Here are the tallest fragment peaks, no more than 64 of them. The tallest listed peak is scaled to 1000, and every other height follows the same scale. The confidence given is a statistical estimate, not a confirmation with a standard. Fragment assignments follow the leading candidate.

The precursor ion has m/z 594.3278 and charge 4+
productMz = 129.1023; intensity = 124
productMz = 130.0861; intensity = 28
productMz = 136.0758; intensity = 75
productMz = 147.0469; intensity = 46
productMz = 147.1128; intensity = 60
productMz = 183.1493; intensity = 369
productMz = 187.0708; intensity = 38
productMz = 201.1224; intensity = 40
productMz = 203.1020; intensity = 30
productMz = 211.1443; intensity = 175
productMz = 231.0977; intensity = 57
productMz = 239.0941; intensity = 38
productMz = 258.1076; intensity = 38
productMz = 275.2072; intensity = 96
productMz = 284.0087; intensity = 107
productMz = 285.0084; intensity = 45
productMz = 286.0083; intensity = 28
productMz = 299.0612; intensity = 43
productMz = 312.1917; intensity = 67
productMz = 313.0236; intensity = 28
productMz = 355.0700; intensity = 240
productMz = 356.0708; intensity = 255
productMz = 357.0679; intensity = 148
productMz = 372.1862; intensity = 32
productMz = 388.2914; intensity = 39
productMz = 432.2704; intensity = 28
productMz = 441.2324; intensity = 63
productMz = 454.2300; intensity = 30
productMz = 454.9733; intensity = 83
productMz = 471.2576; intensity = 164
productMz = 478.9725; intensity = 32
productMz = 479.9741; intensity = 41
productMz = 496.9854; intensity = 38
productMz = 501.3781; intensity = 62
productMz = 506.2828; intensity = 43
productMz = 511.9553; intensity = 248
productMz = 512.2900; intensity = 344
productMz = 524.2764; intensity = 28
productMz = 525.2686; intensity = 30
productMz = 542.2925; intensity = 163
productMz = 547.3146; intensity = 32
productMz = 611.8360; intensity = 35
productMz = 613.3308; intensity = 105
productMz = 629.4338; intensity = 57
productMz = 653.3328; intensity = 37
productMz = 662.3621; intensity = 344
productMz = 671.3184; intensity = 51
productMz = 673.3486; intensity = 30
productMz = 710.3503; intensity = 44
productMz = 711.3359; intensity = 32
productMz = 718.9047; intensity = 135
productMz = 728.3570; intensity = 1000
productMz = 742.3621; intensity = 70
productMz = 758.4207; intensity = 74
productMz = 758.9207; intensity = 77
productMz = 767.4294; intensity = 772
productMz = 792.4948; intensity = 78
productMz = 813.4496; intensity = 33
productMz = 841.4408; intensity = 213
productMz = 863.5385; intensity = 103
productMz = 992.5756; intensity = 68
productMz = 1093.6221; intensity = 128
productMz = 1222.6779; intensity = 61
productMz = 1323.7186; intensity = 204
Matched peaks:
ion	m/z
y1 +K	147.11
y2 +K	275.21
y3 +L	388.29
y4 +L	501.38
y5 +Q	629.43
y6 +Y	792.49
y7 +A	863.54
y7^2+	432.27
y8 +E	992.58
y9 +T	1093.62
y9^2+	547.31
y10 +E	1222.68
y10^2+	611.84
y11 +T	1323.72
y11^2+	662.36
y12^2+ +I	718.90
y13^2+ +P	767.43
y13^3+	511.96
b3 +KEN	372.19
b4 +V	471.26
b5 +A	542.29
b6 +A	613.33
b7 +D	728.36
b8 +I	841.44
y1-H2O	129.10
y1-NH3	130.09
y13-H2O^2+	758.42
y13-NH3^2+	758.92
b4-NH3	454.23
b5-H2O	524.28
b5-NH3	525.27
b7-H2O	710.35
b7-NH3	711.34
a8	813.45
internal IP-CO	183.15
internal AD	187.07
internal TE-CO	203.10
internal IP	211.14
internal TE	231.10
internal AAD	258.11
internal PIT	312.19
internal PITE	441.23
Y immonium	136.08
y13^3+ M+1	512.29
Best candidate: KENVAADIPITETEAYQLLKK
Confidence: high, 99%
Runners-up: none found
Share of listed intensity explained: 81%; Backbone bonds with an ion: 18 of 20; Neutral mass: 2373.282 Da; Order not shown by the fragments: K1-N3

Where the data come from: The sample material stems from Homo sapiens. The proteins underwent trypsin digestion. Fragmentation used: HCD.